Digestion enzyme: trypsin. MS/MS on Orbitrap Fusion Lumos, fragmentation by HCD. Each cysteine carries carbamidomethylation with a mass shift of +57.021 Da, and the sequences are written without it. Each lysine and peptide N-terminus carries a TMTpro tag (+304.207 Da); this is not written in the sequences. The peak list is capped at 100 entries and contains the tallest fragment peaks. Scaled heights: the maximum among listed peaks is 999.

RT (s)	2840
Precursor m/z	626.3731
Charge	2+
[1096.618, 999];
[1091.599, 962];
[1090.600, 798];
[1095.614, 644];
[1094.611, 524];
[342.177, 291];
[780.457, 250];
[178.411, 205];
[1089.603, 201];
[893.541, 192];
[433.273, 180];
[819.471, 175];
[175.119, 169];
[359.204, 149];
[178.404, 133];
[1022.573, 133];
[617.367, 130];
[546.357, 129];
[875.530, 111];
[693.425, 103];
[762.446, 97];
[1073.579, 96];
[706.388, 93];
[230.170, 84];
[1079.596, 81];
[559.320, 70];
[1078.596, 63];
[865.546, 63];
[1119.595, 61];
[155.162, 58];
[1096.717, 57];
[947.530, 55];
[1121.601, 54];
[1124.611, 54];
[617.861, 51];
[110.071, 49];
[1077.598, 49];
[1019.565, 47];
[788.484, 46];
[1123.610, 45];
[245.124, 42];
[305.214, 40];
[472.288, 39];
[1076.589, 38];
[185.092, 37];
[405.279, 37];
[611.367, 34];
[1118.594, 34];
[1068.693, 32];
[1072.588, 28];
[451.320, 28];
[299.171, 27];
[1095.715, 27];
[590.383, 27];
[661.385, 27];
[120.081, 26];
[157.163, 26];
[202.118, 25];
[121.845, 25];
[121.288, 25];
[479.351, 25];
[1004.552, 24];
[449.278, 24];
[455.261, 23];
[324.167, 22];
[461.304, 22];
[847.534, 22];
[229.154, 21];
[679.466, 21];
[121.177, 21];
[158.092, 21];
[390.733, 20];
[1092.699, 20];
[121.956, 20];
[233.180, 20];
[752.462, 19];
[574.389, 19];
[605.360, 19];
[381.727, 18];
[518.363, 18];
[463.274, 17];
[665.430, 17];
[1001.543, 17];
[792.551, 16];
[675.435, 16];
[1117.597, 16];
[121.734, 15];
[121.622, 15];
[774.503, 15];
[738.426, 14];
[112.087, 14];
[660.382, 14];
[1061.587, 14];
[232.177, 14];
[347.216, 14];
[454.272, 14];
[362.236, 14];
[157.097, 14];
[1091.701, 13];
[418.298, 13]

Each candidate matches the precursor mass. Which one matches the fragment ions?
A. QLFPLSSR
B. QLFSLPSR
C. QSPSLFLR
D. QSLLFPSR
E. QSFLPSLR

Answer: B

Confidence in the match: 0.99
Ion assignments: y3-NH3 at 342.177, b4 at 780.457, b5 at 893.541, b1 at 433.273, y7 at 819.471, y1 at 175.119, y3 at 359.204, precursor-H2O^2+ at 617.367, b2 at 546.357, b5-H2O at 875.530, b3 at 693.425, b4-H2O at 762.446, y6 at 706.388, y5 at 559.320, a5 at 865.546, precursor-NH3^2+ at 617.861, y2-NH3 at 245.124, whole tag at 305.214, y4 at 472.288, a1 at 405.279, immonium F at 120.081, y4-NH3 at 455.261, y1-NH3 at 158.092, a4 at 752.462, a2 at 518.363, a3 at 665.430, immonium R-NH3 at 112.087, y4-H2O at 454.272